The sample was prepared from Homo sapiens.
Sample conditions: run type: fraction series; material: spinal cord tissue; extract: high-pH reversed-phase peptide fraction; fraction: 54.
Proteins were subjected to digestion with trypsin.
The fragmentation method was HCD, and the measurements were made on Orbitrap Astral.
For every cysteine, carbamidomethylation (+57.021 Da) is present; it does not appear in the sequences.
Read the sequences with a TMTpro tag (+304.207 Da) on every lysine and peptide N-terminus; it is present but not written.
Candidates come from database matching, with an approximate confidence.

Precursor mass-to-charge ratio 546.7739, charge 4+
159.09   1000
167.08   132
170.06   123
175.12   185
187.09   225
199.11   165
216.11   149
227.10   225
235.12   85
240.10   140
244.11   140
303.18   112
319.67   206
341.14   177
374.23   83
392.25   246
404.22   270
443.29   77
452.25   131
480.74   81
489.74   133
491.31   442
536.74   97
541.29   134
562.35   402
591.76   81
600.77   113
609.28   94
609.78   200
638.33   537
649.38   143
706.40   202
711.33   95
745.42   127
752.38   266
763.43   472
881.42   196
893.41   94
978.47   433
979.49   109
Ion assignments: y(1) 175.12, y(2) 303.18, y(3) 404.22, y(4) 541.29, y(5) 638.33, y(5)^2 319.67, y(6) 752.38, y(7) 881.42, y(8) 978.47, y(8)^2 489.74, y(11)^2 711.33, b(1) 392.25, b(2) 491.31, b(3) 562.35, b(4) 649.38, b(5) 706.40, b(6) 763.43, y(8)-H2O^2 480.74, y(10)-H2O^2 609.28, y(10)-NH3^2 609.78, b(6)-H2O 745.42, int EP-CO 199.11, int GW-CO 216.11, int EP 227.10, int PH 235.12, int GW 244.11, int PEN 341.14, W immonium 159.09
Ranking:
1. SVASGGWQEPENPHTQR (near certain, 99%)
Formula: C87[13C]7H143N27[15N]2O31 | Theoretical neutral mass: 2183.0680 Da | Backbone bonds with an ion: 14 of 16 | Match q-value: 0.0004 | From protein: Dynactin subunit 4 (DCTN4, Q9UJW0) | Species: Homo sapiens | Measured neutral mass: 2183.066 Da